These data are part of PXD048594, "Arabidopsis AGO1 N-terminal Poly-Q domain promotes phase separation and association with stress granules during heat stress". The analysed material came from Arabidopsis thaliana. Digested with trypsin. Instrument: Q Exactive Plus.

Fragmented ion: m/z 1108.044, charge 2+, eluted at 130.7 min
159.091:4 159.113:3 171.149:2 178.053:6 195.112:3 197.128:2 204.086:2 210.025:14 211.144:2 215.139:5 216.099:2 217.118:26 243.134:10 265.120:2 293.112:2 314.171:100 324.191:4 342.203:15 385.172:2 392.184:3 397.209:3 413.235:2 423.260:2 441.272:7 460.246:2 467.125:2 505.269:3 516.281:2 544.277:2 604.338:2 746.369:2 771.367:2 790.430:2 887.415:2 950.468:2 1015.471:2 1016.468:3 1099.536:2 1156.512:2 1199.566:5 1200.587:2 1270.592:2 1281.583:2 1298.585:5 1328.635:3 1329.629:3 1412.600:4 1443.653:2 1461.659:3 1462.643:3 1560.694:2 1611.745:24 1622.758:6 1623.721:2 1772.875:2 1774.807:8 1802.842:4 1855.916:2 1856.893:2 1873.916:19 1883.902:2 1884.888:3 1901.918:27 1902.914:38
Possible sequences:
1) ELVVYPADEPMRESWVPPT [confident]
Modifications: none | Elemental formula: C101H151N23O31S | Explained intensity: 74% | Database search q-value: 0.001 | Precursor neutral mass: 2214.073 Da | Peptide ends: one end was not made by the enzyme
Assignments:
159.091 4 W immonium
159.113 3 none
171.149 2 none
178.053 6 none
195.112 3 int. PP
197.128 2 int. VP
204.086 2 none
210.025 14 none
211.144 2 none
215.139 5 a2
216.099 2 none
217.118 26 y2
243.134 10 b2
265.120 2 none
293.112 2 none
314.171 100 y3
324.191 4 b3-18
342.203 15 b3
385.172 2 none
392.184 3 none
397.209 3 none
413.235 2 y4
423.260 2 b4-18
441.272 7 b4
460.246 2 none
467.125 2 none
505.269 3 none
516.281 2 none
544.277 2 none
604.338 2 b5
746.369 2 none
771.367 2 none
790.430 2 none
887.415 2 none
950.468 2 none
1015.471 2 none
1016.468 3 none
1099.536 2 precursor-17^2
1156.512 2 none
1199.566 5 none
1200.587 2 none
1270.592 2 none
1281.583 2 none
1298.585 5 none
1328.635 3 y11
1329.629 3 y11 13C
1412.600 4 none
1443.653 2 y12
1461.659 3 none
1462.643 3 none
1560.694 2 none
1611.745 24 y14
1622.758 6 none
1623.721 2 none
1772.875 2 none
1774.807 8 y15
1802.842 4 b15
1855.916 2 none
1856.893 2 none
1873.916 19 a16
1883.902 2 b16-18
1884.888 3 b16-17
1901.918 27 b16
1902.914 38 b16 13C